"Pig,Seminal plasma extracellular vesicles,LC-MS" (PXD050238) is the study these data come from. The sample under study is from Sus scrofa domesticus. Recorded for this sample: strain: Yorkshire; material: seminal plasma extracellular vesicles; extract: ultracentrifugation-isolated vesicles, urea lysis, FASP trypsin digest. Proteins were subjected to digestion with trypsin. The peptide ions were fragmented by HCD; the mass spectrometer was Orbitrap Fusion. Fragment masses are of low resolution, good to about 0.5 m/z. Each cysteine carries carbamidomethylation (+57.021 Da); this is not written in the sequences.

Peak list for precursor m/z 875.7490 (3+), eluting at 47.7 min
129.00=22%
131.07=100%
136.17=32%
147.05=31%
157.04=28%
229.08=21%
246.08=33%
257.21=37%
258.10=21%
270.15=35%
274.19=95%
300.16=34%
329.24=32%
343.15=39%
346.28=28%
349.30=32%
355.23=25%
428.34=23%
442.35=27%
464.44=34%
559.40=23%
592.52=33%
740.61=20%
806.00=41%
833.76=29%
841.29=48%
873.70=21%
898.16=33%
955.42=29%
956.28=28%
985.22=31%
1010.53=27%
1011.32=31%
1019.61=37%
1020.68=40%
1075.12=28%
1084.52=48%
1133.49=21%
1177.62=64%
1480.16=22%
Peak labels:
147.05  y1 +K
349.30  y3 +AM
464.44  y4 +D
592.52  y5 +K
833.76  y7 +KI
1019.61  y9 +GE
841.29  y16 2+
955.42  y18 2+ +DL
1133.49  y21 2+ +VEQ
274.19  b2 +LC
343.15  b3-H2O
442.35  b4-H2O
246.08  a2
Match: LCSVEQDLAMGSDAEGEKIKDAMK
Match confidence: fairly high, 90%
Modifications: only the fixed ones; Formula: C107H181N29O41S3; Calculated mass: 2624.2132 Da; Backbone bonds with an ion: 10 of 23; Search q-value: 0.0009; Order not fixed by the main ion series: L1-C2, V4-Q6, D7-L8, A9-E15, G16-E17, K18-I19, A22-M23